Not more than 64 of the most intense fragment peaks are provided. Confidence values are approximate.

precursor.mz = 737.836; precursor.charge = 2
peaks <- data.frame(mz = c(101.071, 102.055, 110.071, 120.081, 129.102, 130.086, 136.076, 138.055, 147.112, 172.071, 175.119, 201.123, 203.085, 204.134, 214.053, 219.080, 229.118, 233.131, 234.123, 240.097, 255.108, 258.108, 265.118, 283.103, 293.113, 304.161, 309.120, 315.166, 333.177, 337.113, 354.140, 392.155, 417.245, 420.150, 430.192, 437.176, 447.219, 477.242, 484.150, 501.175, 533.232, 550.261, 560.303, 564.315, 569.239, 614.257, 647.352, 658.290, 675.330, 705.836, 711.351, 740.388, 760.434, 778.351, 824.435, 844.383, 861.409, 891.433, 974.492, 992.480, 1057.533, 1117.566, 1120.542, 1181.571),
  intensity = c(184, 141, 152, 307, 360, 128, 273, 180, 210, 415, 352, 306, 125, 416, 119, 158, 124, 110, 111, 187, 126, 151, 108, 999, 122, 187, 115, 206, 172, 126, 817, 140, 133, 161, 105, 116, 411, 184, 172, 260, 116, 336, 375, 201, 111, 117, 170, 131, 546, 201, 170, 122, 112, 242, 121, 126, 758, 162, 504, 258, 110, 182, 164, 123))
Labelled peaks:
147.11 y1
204.13 y2
333.18 y3
447.22 y4
560.30 y5
675.33 y6
861.41 y7
974.49 y8
283.10 b3
354.14 b4
501.18 b5
614.26 b6
129.10 y1-H2O
130.09 y1-NH3
315.17 y3-H2O
430.19 y4-NH3
844.38 y7-NH3
1057.53 y9-CH4SO
337.11 b4-NH3
437.18 b5-CH4SO
484.15 b5-NH3
550.26 b6-CH4SO
255.11 a3
705.84 precursor-CH4SO 2+
201.12 internal DL-CO
219.08 internal AM[+15.9949]
229.12 internal DL
101.07 imm(Q)
102.06 imm(E)
Likeliest peptide: D[-18.0106]GQAM[+15.9949]LWDLNEGK, 0.85 or anything else, 0.15
Modified residues: dehydration on D1 and oxidation on M5
Matched intensity: 59%
Bonds covered: 10 of 12
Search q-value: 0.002
Source protein: Small ribosomal subunit protein RACK1 (RACK1, P63244)
Residues: 213-225
Organism: Homo sapiens
Neutral mass: 1473.657 Da
Order not fixed by the main ion series: D1-Q3

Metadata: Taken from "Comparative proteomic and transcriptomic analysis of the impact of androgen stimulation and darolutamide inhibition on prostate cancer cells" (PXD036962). organism=Homo sapiens. The sample: strain: VCaP; material: prostate cancer cell line. The enzyme used for digestion was trypsin. Instrument = Q Exactive Plus; fragmentation = HCD.